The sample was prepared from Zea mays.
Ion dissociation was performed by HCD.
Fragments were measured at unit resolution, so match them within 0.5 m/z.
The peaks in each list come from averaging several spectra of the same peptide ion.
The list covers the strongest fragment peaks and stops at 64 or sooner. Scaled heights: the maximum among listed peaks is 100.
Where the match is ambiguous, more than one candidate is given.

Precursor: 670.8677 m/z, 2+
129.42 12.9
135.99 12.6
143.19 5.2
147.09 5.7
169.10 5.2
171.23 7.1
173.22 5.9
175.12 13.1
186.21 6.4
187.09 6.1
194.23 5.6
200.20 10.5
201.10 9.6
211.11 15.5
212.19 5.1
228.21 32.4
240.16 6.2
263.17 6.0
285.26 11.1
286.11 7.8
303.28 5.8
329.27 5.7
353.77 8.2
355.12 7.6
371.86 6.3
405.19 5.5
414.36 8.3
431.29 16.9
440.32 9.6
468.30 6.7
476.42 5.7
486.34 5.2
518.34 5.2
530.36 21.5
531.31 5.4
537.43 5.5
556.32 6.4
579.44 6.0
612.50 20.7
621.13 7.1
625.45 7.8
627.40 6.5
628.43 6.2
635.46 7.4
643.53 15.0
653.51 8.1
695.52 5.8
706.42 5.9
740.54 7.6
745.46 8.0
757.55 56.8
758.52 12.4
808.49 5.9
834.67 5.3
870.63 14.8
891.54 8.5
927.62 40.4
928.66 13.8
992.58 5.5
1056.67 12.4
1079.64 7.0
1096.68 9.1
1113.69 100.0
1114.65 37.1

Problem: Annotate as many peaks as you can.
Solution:
| m/z | ion |
|---|---|
| 175.12 | y1 |
| 200.20 | a2 |
| 211.11 | b2-NH3 |
| 228.21 | b2 |
| 285.26 | b3 |
| 303.28 | y2 |
| 414.36 | b4 |
| 431.29 | y3 |
| 530.36 | y4 |
| 531.31 | y4 13C |
| 612.50 | y11-H2O++ |
| 625.45 | y5-H2O |
| 643.53 | y5 |
| 740.54 | y6-NH3 |
| 757.55 | y6 |
| 758.52 | y6 13C |
| 870.63 | y7 |
| 927.62 | y8 |
| 928.66 | y8 13C |
| 1056.67 | y9 |
| 1096.68 | y10-NH3 |
| 1113.69 | y10 |
| 1114.65 | y10 13C |

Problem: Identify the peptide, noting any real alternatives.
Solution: VQGEGINLVQQR
Est. probability: 0.99
Not ruled out: none found

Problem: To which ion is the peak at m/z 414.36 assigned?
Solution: Peak m/z 414.36 -> b4: the first 4 residues (VQGE), charge 1+.

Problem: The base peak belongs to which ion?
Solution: m/z: 1113.69 | Ion: y10 | Description: the last 10 residues (GEGINLVQQR), charge 1+